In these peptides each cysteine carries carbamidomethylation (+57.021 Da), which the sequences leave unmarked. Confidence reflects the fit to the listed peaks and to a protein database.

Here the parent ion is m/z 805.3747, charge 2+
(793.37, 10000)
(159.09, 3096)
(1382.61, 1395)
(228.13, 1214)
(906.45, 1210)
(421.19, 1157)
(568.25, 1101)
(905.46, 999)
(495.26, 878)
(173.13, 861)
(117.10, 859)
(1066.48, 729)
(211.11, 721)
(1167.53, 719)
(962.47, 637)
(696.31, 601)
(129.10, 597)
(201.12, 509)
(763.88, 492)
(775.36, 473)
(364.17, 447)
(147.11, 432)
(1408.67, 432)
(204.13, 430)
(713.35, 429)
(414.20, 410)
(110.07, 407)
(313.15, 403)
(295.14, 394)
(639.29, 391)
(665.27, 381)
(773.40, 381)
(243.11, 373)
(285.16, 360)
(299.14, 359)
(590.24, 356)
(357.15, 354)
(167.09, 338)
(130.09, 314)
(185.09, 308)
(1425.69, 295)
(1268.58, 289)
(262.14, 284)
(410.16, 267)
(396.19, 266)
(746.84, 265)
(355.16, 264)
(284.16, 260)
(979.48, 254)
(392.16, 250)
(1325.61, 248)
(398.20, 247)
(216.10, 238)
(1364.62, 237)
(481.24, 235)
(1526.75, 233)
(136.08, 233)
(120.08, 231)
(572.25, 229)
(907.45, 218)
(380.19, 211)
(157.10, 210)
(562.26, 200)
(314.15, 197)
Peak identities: y1 +K = 147.11; y2 +G = 204.13; y3 +C = 364.17; y4 +G = 421.19; y5 +F = 568.25; y6 +A = 639.29; y7 +G = 696.31; y8 +P = 793.37; y9 +I = 906.45; y10 +C = 1066.48; y11 +T = 1167.53; y12 +T = 1268.58; y13 +G = 1325.61; y14 +G = 1382.61; b2 +VQ = 228.13; b3 +G = 285.16; y1-H2O = 129.10; y1-NH3 = 130.09; y14-H2O = 1364.62; y15-H2O++ = 746.84; b2-NH3 = 211.11; internal GGT = 216.10; internal QGG = 243.11; internal PGAFGC = 590.24; F immonium = 120.08
First choice: VQGGTTCIPGAFGCGK
How sure: high
Modified residues: only the fixed ones
Precursor error: -2.5 ppm
Source protein: V-type proton ATPase catalytic subunit A (VMA1, P17255)
Residues whose order the peaks leave open: V1-Q2

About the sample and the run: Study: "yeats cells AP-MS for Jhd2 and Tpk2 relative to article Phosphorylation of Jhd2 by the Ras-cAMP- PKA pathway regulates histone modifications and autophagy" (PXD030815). The biological source of the sample is Saccharomyces cerevisiae. Digestion enzyme: trypsin. Instrument = Q Exactive HF; fragmentation = HCD.